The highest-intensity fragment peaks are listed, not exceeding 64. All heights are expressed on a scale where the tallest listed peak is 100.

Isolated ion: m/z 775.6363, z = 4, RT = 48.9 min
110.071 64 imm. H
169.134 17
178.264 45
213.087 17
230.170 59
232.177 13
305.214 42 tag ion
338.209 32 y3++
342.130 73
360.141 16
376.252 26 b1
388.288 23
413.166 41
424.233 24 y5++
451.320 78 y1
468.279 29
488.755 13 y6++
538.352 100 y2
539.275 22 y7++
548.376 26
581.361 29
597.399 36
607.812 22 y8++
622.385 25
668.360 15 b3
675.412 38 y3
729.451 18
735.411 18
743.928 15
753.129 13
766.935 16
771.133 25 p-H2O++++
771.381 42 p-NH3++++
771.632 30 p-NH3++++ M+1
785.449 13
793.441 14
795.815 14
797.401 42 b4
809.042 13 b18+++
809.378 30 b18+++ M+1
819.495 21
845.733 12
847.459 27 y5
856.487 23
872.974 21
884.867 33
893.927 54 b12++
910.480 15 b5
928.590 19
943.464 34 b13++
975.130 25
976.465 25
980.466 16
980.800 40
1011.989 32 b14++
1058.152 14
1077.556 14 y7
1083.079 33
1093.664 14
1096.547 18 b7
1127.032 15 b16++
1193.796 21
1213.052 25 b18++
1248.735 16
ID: (+304.21)-AYEEIADEERFEVHTEGDHSK(+304.21)
Confidence: 99%
Mods: a TMTpro tag on the N-terminus and a TMTpro tag on K21
Theoretical neutral mass: 3098.5078 Da
Share of listed intensity explained: 50%
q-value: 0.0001
Species: Mus musculus
Stretches of unproven order: Y2-E3, A6-D7, E8-E12, G17-D18

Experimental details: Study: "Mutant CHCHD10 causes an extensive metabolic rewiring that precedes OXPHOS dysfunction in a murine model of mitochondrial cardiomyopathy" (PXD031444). Sample from Mus musculus. Sample conditions: material: heart. The digesting enzyme was trypsin. The fragmentation method was HCD, and the measurements were made on Orbitrap Fusion Lumos.